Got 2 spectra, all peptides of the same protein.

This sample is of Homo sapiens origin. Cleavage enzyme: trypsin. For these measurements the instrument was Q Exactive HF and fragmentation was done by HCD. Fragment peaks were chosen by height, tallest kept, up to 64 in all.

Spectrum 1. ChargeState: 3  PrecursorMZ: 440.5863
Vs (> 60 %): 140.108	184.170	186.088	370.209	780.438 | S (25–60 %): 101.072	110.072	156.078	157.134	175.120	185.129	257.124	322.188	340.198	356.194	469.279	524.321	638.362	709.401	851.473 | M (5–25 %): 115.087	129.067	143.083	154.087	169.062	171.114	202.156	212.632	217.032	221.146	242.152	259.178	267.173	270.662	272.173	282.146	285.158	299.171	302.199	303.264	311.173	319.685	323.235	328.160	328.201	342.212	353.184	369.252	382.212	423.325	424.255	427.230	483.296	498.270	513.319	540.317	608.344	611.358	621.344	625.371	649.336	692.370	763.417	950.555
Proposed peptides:
1) IAGQVAAANK(+56.03)K(+56.03)H, 90%
Peak assignments: {"156.08": "y1+", "340.20": "y2+", "524.32": "y3+", "638.36": "y4+", "319.69": "y4++", "709.40": "y5+", "780.44": "y6+", "851.47": "y7+", "950.56": "y8+", "185.13": "b2+", "242.15": "b3+", "370.21": "b4+", "469.28": "b5+", "540.32": "b6+", "611.36": "b7+", "322.19": "y2-H2O+", "621.34": "y4-NH3+", "311.17": "y4-NH3++", "692.37": "y5-NH3+", "763.42": "y6-NH3+", "382.21": "y6-NH3++", "353.18": "b4-NH3+", "157.13": "a2+", "342.21": "a4+", "115.09": "int(AA-CO)", "129.07": "int(AG)", "143.08": "int(AA)", "171.11": "int(VA)", "186.09": "int(GQ)", "257.12": "int(AGQ)", "285.16": "int(GQV)", "299.17": "int(NK(+56.03))", "328.16": "int(AAAN)", "356.19": "int(AGQV)", "369.25": "int(K(+56.03)K(+56.03))", "483.30": "int(NK(+56.03)K(+56.03))", "101.07": "Imm-Q", "110.07": "Imm-H"}

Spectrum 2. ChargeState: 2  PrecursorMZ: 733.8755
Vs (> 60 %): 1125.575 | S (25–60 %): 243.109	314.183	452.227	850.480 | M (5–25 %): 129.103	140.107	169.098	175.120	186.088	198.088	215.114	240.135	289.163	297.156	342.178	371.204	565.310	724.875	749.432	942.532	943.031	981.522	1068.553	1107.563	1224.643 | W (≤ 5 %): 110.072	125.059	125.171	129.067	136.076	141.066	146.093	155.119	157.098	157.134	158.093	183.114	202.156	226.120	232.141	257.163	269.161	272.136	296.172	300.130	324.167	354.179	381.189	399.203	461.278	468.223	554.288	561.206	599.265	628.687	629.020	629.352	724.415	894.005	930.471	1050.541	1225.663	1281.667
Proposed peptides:
1) GGAGVGSMTK(+56.03)IYGGR, 90%
Peak assignments: {"175.12": "y1+", "232.14": "y2+", "289.16": "y3+", "452.23": "y4+", "565.31": "y5+", "749.43": "y6+", "850.48": "y7+", "981.52": "y8+", "1068.55": "y9+", "1125.58": "y10+", "1224.64": "y11+", "1281.67": "y12+", "186.09": "b3+", "243.11": "b4+", "342.18": "b5+", "399.20": "b6+", "215.11": "y2-NH3+", "272.14": "y3-NH3+", "1050.54": "y9-H2O+", "1107.56": "y10-H2O+", "554.29": "y10-H2O++", "324.17": "b5-H2O+", "381.19": "b6-H2O+", "468.22": "b7-H2O+", "599.27": "b8-H2O+", "158.09": "a3+", "314.18": "a5+", "371.20": "a6+", "724.88": "p-H2O++", "129.07": "int(GA)", "129.10": "int(GV-CO)", "157.10": "int(GV)", "461.28": "int(K(+56.03)IY)", "136.08": "Imm-Y"}

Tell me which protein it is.
Small ribosomal subunit protein eS19 (RPS19, P39019).

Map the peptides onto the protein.
GGAGVGSMTKIYGGR (68-82), IAGQVAAANKKH (134-145).

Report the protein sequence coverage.
19% (27 of 145 residues).